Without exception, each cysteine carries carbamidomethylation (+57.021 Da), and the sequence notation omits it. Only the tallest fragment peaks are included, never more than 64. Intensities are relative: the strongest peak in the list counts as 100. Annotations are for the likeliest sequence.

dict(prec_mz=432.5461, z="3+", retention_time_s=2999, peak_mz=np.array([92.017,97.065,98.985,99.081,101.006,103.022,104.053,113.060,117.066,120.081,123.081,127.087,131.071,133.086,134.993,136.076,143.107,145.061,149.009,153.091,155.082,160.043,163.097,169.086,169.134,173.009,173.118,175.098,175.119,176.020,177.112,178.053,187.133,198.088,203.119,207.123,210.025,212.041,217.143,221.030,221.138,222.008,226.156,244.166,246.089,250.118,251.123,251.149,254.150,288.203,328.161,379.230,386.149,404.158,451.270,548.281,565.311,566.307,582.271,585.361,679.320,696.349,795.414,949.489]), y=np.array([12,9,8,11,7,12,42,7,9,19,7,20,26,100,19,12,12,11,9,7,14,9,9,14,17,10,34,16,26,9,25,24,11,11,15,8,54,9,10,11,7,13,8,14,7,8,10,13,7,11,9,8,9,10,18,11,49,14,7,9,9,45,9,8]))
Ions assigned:
ion	m/z
y1 +R	175.119
y2 +L	288.203
y3 +Y	451.270
y4 +N	565.311
y5 +M	696.349
y6 +V	795.414
y8 +GP	949.489
b2 +GS	145.061
b5 +AMG	404.158
y4-NH3	548.281
y5-NH3	679.320
b3-H2O	198.088
b5-H2O	386.149
b7-H2O	582.271
a2	117.066
int(GPV)	254.150
immonium M	104.053
immonium Y	136.076
Sequence: GSAMGPVMNYLR
Confidence: 99%
Mods: none
Precursor error: +0.2 ppm
Source protein: Coilin (COIL, Q8RWK8)
Protein positions: 592-603
Organism: Arabidopsis thaliana
Precursor neutral mass: 1294.616 Da

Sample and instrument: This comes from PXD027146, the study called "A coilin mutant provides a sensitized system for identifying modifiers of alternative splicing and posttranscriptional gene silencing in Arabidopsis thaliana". This sample is of Arabidopsis thaliana origin. Experimental condition: strain: Col-0; material: seedlings; time: 2 weeks old. Enzyme: trypsin. The peptide ions were fragmented by HCD; the mass spectrometer was Q Exactive.